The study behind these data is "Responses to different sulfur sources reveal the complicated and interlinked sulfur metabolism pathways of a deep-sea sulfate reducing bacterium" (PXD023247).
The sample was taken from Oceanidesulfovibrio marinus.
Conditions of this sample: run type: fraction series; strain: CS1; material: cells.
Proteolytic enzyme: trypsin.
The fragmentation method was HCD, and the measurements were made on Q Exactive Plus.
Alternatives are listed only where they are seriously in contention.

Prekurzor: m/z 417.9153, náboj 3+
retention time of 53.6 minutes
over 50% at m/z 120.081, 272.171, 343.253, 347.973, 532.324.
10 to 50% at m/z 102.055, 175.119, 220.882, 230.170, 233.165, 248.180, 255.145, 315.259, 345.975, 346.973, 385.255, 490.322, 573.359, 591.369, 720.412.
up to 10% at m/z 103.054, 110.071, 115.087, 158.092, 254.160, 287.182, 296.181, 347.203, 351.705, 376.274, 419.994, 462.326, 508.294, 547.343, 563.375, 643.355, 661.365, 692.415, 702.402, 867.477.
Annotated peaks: immonium E 102.055; immonium F 120.081; y(1)-NH3 158.092; y(1) 175.119; tag ion 230.170; y(2)-H2O 254.160; y(2)-NH3 255.145; y(2) 272.171; a(1) 315.259; b(1) 343.253; y(3) 385.255; a(2) 462.326; b(2) 490.322; y(4) 532.324; a(3) 563.375; b(3)-H2O 573.359; b(3) 591.369; y(5)-H2O 643.355; y(5) 661.365; a(4) 692.415; b(4)-H2O 702.402; b(4) 720.412; b(5) 867.477
Top candidate: [TMT6plex]-LFTEFLPR, firm
PTMs: a TMT 6/10/11-plex tag on the N-terminus
Calculated mass: 1250.7226 Da
Share of listed intensity explained: 76%
Bond coverage: 7 of 7
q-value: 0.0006
Stretches of unproven order: none